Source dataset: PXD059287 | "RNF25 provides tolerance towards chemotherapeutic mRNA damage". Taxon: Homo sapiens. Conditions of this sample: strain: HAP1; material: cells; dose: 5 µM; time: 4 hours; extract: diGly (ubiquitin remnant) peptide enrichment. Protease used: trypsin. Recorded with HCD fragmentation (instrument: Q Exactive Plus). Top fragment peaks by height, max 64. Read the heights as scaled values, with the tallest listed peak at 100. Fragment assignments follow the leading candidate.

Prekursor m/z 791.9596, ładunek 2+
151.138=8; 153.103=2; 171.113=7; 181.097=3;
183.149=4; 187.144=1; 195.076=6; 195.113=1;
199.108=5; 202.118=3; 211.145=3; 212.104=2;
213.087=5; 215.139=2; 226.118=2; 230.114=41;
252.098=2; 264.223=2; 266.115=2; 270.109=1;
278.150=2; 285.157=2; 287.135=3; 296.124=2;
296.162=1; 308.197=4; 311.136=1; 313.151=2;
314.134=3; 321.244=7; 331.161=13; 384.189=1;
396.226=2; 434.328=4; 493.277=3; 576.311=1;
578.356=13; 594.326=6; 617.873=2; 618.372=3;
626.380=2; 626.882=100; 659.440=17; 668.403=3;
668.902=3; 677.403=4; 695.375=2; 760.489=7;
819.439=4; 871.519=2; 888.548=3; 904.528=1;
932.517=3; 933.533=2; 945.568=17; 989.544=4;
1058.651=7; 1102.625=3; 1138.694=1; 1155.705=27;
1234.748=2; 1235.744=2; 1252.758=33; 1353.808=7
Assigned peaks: [(151.138, "y(1)+"), (264.223, "y(2)+"), (321.244, "y(3)+"), (434.328, "y(4)+"), (659.440, "y(6)+"), (760.489, "y(7)+"), (888.548, "y(8)+"), (945.568, "y(9)+"), (1058.651, "y(10)+"), (1155.705, "y(11)+"), (578.356, "y(11)++"), (1252.758, "y(12)+"), (626.882, "y(12)++"), (1353.808, "y(13)+"), (677.403, "y(13)++"), (230.114, "b(2)+"), (331.161, "b(3)+"), (695.375, "b(7)+"), (871.519, "y(8)-NH3+"), (1234.748, "y(12)-H2O+"), (617.873, "y(12)-H2O++"), (618.372, "y(12)-NH3++"), (668.403, "y(13)-H2O++"), (212.104, "b(2)-H2O+"), (213.087, "b(2)-NH3+"), (313.151, "b(3)-H2O+"), (314.134, "b(3)-NH3+"), (202.118, "a(2)+"), (171.113, "internal-LG"), (181.097, "internal-TP-H2O"), (183.149, "internal-PL-CO"), (195.113, "internal-PP"), (199.108, "internal-TP"), (211.145, "internal-PL"), (226.118, "internal-PQ"), (278.150, "internal-TPP-H2O"), (287.135, "internal-GQT"), (296.162, "internal-TPP"), (308.197, "internal-PPL"), (384.189, "internal-GQTP"), (396.226, "internal-PLGQ"), (493.277, "internal-PPLGQ"), (594.326, "internal-PPLGQT"), (668.902, "y(13)-H2O++ isotope"), (1235.744, "y(12)-H2O+ isotope")]
Top candidate: TQTPPLGQTPQLGLK[Label:2H(4)]
Certainty: 0.99
Modifications: a SILAC label on K15
Molecular formula: C70H115[2H]4N19O22
Theoretical neutral mass: 1581.9028 Da
Mass error: +1.2 ppm
Bond coverage: 12 of 14
Species: Homo sapiens